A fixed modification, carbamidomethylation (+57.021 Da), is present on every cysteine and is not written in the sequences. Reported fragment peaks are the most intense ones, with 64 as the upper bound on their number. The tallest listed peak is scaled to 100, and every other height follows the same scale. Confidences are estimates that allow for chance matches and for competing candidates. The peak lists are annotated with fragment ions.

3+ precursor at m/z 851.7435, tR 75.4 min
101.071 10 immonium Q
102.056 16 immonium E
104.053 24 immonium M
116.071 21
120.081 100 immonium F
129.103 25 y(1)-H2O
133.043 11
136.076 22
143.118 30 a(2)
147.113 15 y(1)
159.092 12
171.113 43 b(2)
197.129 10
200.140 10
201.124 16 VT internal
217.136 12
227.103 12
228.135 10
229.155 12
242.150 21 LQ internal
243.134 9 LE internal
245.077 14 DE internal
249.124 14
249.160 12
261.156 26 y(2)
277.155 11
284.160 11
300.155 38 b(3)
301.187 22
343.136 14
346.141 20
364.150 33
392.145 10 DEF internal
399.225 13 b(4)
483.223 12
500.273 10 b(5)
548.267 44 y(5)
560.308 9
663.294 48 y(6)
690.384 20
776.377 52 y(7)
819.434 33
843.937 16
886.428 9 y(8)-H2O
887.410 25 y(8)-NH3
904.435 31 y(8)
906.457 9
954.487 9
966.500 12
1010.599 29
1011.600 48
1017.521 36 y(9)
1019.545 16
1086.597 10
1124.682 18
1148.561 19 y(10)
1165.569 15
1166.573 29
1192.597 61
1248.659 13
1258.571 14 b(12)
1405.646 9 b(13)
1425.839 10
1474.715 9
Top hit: GLEVTDQTGIDEFMLQLDGTENK - 0.99
PTMs: none; Formula: C108H173N27O42S; From protein: Enolase (LOC116297526, A0A6P8I1G4); Residues whose order the peaks leave open: G1-L2, D6-E12, G19-E21

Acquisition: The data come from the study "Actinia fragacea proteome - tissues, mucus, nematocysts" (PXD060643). The origin of the sample is Actinia fragacea. The sample: extract: SDT buffer protein extract, trypsin digest. Protein digestion was performed with trypsin. The spectra come from Q Exactive HF, and fragmentation was by HCD.